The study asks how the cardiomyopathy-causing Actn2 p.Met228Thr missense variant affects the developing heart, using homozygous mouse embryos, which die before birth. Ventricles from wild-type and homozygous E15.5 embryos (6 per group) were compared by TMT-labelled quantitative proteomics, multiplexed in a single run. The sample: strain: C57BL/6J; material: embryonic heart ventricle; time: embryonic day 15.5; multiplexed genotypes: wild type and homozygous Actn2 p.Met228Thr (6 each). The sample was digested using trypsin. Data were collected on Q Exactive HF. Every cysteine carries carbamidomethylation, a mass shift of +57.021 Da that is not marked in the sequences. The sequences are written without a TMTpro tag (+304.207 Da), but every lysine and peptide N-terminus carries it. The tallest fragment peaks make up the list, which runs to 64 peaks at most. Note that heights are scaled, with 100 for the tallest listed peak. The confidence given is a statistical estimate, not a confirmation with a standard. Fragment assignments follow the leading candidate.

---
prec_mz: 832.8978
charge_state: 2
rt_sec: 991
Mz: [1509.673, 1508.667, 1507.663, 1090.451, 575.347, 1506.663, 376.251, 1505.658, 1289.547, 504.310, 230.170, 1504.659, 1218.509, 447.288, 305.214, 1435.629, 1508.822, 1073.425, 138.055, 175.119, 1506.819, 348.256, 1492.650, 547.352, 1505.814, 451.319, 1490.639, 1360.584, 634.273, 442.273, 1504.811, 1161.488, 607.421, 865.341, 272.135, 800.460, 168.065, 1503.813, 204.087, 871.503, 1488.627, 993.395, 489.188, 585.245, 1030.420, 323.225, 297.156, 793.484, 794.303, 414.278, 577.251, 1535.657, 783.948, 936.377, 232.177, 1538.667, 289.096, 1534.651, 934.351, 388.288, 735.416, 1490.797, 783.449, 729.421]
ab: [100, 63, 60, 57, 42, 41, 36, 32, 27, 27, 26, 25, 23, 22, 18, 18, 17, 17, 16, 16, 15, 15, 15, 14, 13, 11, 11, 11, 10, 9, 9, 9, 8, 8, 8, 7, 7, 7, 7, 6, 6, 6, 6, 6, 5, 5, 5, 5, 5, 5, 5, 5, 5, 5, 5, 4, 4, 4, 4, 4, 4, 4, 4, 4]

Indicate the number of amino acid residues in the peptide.
Number of residues: 15.

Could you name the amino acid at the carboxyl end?
Residue: arginine (R).

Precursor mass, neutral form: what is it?
(m/z − 1.00728) × 2 = 1663.781 Da.

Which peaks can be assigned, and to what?
y1 +R (175.119); y5 (577.251); y6 +G (634.273); y7 +C (794.303); y8 +A (865.341); y9 +A (936.377); y10 +G (993.395); y11 +P (1090.451); y12 +A (1161.488); y13 +G (1218.509); y14 +A (1289.547); b1 +A (376.251); b2 +A (447.288); b3 +G (504.310); b4 +A (575.347); b6 +PG (729.421); b7 +A (800.460); b8 +A (871.503); y2-NH3 (272.135); y4-NH3 (489.188); y11-NH3 (1073.425); a1 (348.256); a4 (547.352); internal ACG (289.096); internal AGAP (297.156); cleaved tag (305.214)

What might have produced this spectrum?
{"AAGAPGAACGAGCNR": "99%"}